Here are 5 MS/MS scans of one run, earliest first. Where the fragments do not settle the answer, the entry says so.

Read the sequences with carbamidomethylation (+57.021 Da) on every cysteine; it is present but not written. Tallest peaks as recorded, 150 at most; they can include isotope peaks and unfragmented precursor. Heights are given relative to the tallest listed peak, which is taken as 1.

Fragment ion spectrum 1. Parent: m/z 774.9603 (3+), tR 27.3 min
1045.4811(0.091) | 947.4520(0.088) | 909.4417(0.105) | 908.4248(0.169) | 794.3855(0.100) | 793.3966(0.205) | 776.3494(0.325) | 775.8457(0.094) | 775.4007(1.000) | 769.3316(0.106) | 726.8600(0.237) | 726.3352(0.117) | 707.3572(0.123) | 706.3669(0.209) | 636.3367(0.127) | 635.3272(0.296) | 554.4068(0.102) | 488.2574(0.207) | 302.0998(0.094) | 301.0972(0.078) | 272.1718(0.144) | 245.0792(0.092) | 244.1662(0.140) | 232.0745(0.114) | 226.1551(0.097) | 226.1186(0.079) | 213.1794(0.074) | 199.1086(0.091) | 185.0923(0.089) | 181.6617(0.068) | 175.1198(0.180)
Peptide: ACSAGEDPNGSDS(+79.97)SDSAFQNAR
Confidence in the match: 30%
Could also be: ACSAGEDPNGSDSS(+79.97)DSAFQNAR (confidence 25%); ACSAGEDPNGS(+79.97)DSSDSAFQNAR (confidence 25%); ACS(+79.97)AGEDPNGSDSSDSAFQNAR (confidence 10%)
Ions assigned (best match): 175.1198 -> y1, 488.2574 -> y4, 635.3272 -> y5, 706.3669 -> y6, 793.3966 -> y7, 908.4248 -> y8, 232.0745 -> b2, 301.0972 -> b3-H2O, 245.0792 -> internal-ED, 302.0998 -> internal-GED

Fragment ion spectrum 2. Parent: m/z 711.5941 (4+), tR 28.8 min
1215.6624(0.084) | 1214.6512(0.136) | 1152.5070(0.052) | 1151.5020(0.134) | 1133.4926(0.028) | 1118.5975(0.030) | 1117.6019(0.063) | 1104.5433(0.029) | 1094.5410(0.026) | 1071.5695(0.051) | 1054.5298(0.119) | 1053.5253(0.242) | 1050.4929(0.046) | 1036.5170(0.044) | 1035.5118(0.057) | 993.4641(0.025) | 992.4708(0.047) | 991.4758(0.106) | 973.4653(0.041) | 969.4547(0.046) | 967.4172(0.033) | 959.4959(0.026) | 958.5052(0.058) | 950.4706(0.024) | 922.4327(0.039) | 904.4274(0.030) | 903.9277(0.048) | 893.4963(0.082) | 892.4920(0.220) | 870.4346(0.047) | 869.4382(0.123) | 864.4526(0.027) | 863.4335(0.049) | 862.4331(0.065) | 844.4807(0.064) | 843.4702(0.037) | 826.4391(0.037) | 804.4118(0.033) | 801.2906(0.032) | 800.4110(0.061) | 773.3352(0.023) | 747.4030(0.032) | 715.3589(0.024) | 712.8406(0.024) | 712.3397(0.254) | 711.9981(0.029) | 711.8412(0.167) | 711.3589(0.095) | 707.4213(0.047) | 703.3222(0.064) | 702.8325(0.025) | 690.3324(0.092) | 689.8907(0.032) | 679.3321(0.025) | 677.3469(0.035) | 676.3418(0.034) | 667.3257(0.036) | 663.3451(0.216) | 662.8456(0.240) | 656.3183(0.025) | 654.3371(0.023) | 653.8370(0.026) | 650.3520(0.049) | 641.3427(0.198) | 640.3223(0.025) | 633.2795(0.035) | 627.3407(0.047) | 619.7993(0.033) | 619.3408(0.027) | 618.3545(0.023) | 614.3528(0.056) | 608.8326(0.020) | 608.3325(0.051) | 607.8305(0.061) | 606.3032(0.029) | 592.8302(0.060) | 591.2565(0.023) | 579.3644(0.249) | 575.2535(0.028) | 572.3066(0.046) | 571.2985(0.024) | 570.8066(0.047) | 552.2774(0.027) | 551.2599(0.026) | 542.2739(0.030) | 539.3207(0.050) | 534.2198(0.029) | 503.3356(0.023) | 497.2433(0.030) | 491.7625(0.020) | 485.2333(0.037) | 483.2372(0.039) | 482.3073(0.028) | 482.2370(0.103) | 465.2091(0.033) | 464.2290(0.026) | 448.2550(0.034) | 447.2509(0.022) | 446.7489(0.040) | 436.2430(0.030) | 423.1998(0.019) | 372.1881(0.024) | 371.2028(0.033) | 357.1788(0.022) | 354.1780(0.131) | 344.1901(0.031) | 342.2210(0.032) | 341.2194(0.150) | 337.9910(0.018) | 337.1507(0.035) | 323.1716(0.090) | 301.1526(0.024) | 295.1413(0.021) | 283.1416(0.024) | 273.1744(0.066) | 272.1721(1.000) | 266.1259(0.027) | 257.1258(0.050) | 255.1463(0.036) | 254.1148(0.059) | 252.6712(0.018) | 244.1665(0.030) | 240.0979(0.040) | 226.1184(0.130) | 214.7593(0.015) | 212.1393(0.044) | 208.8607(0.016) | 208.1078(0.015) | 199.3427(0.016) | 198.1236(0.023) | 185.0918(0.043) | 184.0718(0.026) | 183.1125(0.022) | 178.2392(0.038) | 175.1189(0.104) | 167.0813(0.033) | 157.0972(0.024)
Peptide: GSGVAQS(+79.97)PQQQPQQQPPQPQQPTPPK
Confidence in the match: 85%
Ions assigned: 244.1665 -> y2, 341.2194 -> y3, 539.3207 -> y5, 892.4920 -> y8, 446.7489 -> y8^2, 1117.6019 -> y10, 1214.6512 -> y11, 607.8305 -> y11^2, 301.1526 -> b4, 372.1881 -> b5, 650.3520 -> y6-NH3, 184.0718 -> b3-H2O, 283.1416 -> b4-H2O, 354.1780 -> b5-H2O, 482.2370 -> b6-H2O, 922.4327 -> b10-H3PO4, 1050.4929 -> b11-H3PO4, 323.1716 -> internal-QPP, 552.2774 -> internal-PQQPT, 676.3418 -> internal-PQQQPP, 342.2210 -> y3 isotope, 447.2509 -> y8^2 isotope, 483.2372 -> b6-H2O isotope, 608.3325 -> y11^2 isotope, 608.8326 -> y11^2 2nd isotope, 893.4963 -> y8 isotope, 1118.5975 -> y10 isotope, 1215.6624 -> y11 isotope

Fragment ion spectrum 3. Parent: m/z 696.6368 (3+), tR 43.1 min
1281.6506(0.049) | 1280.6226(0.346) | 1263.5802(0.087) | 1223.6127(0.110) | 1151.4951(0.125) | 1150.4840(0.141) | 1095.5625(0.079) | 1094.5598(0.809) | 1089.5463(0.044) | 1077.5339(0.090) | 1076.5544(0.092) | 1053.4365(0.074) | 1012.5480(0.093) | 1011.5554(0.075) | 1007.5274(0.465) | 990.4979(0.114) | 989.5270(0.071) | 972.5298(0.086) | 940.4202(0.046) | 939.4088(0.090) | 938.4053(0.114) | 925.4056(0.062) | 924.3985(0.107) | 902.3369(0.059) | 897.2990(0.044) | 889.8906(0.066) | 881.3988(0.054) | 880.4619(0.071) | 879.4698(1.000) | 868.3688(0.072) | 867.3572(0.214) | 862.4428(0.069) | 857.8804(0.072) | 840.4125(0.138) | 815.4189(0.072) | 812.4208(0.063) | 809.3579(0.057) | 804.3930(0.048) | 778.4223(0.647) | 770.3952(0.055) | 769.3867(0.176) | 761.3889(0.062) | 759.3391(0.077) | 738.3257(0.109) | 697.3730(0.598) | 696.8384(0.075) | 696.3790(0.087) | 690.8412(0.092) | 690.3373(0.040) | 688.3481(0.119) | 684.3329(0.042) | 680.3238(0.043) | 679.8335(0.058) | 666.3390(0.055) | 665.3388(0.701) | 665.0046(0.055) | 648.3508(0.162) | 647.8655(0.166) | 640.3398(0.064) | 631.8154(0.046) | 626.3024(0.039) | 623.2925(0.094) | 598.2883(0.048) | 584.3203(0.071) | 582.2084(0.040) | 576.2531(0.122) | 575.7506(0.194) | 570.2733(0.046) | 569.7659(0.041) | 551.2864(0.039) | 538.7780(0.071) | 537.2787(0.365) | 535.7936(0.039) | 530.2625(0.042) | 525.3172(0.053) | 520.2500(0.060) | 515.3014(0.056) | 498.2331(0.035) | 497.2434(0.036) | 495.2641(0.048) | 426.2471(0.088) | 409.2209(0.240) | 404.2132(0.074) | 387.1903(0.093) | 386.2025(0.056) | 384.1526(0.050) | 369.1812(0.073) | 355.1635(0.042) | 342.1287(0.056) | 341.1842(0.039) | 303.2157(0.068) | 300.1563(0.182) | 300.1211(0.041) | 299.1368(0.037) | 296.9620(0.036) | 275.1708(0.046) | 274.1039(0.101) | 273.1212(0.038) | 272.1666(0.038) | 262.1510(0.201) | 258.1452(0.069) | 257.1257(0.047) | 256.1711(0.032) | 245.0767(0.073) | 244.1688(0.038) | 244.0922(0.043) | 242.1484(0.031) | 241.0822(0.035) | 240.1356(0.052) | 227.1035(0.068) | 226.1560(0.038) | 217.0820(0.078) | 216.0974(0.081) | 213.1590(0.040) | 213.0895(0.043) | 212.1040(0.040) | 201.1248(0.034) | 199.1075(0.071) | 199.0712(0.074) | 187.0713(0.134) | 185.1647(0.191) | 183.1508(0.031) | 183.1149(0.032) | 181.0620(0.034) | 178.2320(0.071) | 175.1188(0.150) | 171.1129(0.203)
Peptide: RSS(+79.97)LVDEAPEDEEFEQK
Confidence in the match: 60%
Could also be: RS(+79.97)SLVDEAPEDEEFEQK (confidence 35%)
Ions assigned (best match): 275.1708 -> y2, 404.2132 -> y3, 551.2864 -> y4, 680.3238 -> y5, 809.3579 -> y6, 924.3985 -> y7, 1053.4365 -> y8, 1150.4840 -> y9, 575.7506 -> y9^2, 623.2925 -> b5, 738.3257 -> b6, 867.3572 -> b7, 938.4053 -> b8, 258.1452 -> y2-NH3, 386.2025 -> y3-H2O, 387.1903 -> y3-NH3, 426.2471 -> b4-H3PO4, 525.3172 -> b5-H3PO4, 640.3398 -> b6-H3PO4, 769.3867 -> b7-H3PO4, 840.4125 -> b8-H3PO4, 576.2531 -> y9^2 isotope, 770.3952 -> b7-H3PO4 isotope, 925.4056 -> y7 isotope, 939.4088 -> b8 isotope, 940.4202 -> b8 2nd isotope, 1151.4951 -> y9 isotope
Apparently also in the isolation window: LGESQTLQQFSR [z=2] - 171.1129 -> b2, 175.1188 -> y1, 262.1510 -> y2, 300.1563 -> b3, 409.2209 -> y3, 537.2787 -> y4, 665.3388 -> y5, 778.4223 -> y6, 879.4698 -> y7, 1007.5274 -> y8, 1094.5598 -> y9, 1280.6226 -> y11

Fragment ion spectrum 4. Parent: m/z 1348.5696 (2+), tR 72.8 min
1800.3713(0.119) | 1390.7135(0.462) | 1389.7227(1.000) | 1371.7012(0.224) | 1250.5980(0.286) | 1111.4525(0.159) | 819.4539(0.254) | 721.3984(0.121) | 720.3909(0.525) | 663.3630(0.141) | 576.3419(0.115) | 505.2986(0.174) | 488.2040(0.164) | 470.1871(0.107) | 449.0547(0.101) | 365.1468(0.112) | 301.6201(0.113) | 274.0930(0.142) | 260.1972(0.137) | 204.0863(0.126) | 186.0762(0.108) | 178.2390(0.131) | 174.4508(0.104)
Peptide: SDDGLSTAS(+79.97)S(+79.97)PEPGTSDLVGSASSALK
Confidence in the match: 25%
Could also be: SDDGLS(+79.97)TASS(+79.97)PEPGTSDLVGSASSALK (confidence 20%); SDDGLST(+79.97)ASS(+79.97)PEPGTSDLVGSASSALK (confidence 20%); S(+79.97)DDGLSTASS(+79.97)PEPGTSDLVGSASSALK (confidence 5%)
Ions assigned (best match): 260.1972 -> y2, 505.2986 -> y5, 576.3419 -> y6, 663.3630 -> y7, 720.3909 -> y8, 819.4539 -> y9, 1389.7227 -> y15, 488.2040 -> b5, 1371.7012 -> y15-H2O, 470.1871 -> b5-H2O, 721.3984 -> y8 isotope

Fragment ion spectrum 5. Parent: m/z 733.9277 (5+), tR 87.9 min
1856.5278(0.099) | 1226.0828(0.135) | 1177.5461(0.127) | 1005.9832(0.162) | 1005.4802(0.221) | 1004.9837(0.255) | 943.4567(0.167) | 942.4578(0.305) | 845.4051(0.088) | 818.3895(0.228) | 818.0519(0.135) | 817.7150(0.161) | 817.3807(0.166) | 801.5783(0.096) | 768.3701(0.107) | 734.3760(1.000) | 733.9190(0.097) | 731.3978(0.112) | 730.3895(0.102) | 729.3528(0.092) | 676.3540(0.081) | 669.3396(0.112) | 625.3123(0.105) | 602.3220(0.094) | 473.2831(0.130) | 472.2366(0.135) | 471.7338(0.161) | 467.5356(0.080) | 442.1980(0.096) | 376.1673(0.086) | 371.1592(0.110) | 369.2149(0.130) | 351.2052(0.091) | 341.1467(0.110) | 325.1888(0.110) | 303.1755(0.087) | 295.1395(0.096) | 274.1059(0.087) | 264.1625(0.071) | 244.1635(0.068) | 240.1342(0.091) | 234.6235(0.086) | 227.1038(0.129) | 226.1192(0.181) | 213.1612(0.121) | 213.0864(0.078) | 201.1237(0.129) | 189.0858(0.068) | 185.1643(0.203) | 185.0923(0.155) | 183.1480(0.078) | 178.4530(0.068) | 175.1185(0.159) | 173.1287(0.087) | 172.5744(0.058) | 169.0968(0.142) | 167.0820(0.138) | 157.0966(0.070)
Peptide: GPS(+79.97)PLVTMT(+79.97)PAVPAVTPVDEESSDGEPDQEAVQR
Confidence in the match: 15%
Could also be: GPSPLVTMT(+79.97)PAVPAVT(+79.97)PVDEESSDGEPDQEAVQR (confidence 10%); GPS(+79.97)PLVTMTPAVPAVT(+79.97)PVDEESSDGEPDQEAVQR (confidence 5%)
Ions assigned (best match): 175.1185 -> y1, 303.1755 -> y2, 473.2831 -> y4, 602.3220 -> y5, 730.3895 -> y6, 845.4051 -> y7, 942.4578 -> y8, 471.7338 -> y8^2, 733.9190 -> p^5, 472.2366 -> y8^2 isotope, 943.4567 -> y8 isotope

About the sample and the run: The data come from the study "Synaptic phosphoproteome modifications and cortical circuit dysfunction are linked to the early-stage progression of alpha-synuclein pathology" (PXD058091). organism=Mus musculus. Conditions of this sample: strain: C57; material: sensorimotor cortex homogenate; treatment: monomeric alpha-synuclein (control); time: 3 months post-injection; extract: phosphopeptide enrichment (PolyMAC). Protease: trypsin. Recorded with HCD fragmentation (instrument: Orbitrap Fusion Lumos).